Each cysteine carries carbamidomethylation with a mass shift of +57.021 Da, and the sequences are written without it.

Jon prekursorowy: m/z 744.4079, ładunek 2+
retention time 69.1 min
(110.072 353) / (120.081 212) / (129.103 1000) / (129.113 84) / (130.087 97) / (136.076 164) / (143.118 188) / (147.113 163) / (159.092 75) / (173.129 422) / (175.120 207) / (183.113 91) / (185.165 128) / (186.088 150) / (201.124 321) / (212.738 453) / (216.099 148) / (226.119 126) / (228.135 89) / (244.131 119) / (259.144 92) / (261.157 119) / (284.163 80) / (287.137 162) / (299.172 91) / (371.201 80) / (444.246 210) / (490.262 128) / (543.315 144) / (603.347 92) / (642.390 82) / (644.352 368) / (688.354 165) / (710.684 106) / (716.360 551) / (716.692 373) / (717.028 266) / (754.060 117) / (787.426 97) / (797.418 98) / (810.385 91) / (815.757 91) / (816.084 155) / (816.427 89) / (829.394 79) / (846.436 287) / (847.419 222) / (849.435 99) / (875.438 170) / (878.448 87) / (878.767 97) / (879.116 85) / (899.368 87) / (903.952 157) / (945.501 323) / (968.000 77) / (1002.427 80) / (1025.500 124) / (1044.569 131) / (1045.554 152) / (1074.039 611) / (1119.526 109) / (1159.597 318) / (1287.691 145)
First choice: SLKDVVNELTQNK
P(correct): 99%
Molecular formula: C63H110N18O23
Monoisotopic mass: 1486.7991 Da
Mass error: +1.4 ppm
Backbone bonds with an ion: 9 of 12
Source protein: All-trans-retinol 13,14-reductase (retsat.1, A0JMQ8)
Protein positions: 236-248
Taxon: Danio rerio
Observed mass: 1486.801 Da
Order not fixed by the main ion series: S1-L2, N7-E8, T10-Q11
Peak assignments:
129.103	y1-H2O
130.087	y1-NH3
147.113	y1
173.129	a2
183.113	b2-H2O
201.124	b2
244.131	y2-NH3
261.157	y2
444.246	b4
490.262	y4
543.315	b5
603.347	y5
644.352	y11++
846.436	y7
945.501	y8
1044.569	y9
1159.597	y10
1287.691	y11

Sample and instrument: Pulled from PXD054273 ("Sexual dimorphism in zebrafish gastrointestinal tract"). The analysed material came from Danio rerio. Sample conditions: material: gastrointestinal tract. The sample was digested using trypsin. Mass spectrometer: Q Exactive HF. Fragmentation method: HCD.